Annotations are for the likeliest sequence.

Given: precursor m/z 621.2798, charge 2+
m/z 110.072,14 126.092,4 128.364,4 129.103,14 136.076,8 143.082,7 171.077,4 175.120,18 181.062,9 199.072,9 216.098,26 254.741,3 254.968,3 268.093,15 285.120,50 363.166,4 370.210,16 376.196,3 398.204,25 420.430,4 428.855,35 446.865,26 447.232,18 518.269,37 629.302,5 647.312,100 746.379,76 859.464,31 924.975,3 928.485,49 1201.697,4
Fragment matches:
* 175.120 = y1+
* 376.196 = y3+
* 447.232 = y4+
* 518.269 = y5+
* 647.312 = y6+
* 746.379 = y7+
* 859.464 = y8+
* 216.098 = b2+
* 629.302 = y6-H2O+
* 928.485 = y9-H3PO4+
* 199.072 = b2-NH3+
* 285.120 = b3-H3PO4+
* 398.204 = b4-H3PO4+
* 143.082 = int AA
Peptide: SQS(ph)LVEAASNR - confident
Intensity explained: 73%
Source protein: HECT-type E3 ubiquitin transferase (A0A913Y1G1)
Location: 836-846
Species: Exaiptasia diaphana

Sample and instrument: In terms of species, the sample is from Exaiptasia diaphana. The proteins underwent trypsin digestion. Multiply charged fragments may be listed at their singly charged m/z, since the data were charge-deconvoluted.